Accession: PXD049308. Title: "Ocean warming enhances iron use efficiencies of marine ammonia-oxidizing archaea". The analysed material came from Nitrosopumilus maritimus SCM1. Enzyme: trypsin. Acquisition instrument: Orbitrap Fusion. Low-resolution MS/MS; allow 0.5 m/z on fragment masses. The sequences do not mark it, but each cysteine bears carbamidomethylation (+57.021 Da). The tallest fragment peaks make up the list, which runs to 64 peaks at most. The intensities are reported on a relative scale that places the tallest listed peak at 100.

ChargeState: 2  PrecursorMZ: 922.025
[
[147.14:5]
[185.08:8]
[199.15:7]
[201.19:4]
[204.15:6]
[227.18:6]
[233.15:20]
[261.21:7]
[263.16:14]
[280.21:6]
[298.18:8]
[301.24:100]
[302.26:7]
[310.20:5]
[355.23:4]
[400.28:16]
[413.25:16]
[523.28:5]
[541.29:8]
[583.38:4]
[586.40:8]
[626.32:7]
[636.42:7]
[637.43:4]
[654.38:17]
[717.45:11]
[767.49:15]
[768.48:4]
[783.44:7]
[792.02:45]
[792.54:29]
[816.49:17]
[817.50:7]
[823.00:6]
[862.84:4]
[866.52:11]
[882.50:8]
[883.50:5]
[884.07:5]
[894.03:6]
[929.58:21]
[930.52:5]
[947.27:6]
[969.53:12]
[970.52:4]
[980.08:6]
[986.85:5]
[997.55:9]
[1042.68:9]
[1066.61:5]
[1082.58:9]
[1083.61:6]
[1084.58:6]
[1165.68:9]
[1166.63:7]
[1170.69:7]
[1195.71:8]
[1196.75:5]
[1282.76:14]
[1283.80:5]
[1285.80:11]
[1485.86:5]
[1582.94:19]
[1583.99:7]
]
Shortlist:
  FIPSLDQLIVMSVVPGK (99%)
Modified residues: none
Molecular formula: C86H143N19O23S
Calculated mass: 1842.0325 Da
Intensity explained: 49%
Species: Nitrosopumilus maritimus
Order not fixed by the main ion series: F1-I2, S4-L5, S12-V13
Assigned peaks: y1 147.14, y2 204.15, a2 233.15, b2 261.21, y3 301.24, y4 400.28, y6 586.40, y7 717.45, b7-H2O 783.44, y15^2+ 792.02, y8 816.49, y8 M+1 817.50, y9 929.58, y9 M+1 930.52, y10 1042.68, y11 1170.69, y12 1285.80, y14 1485.86, y15 1582.94, y15 M+1 1583.99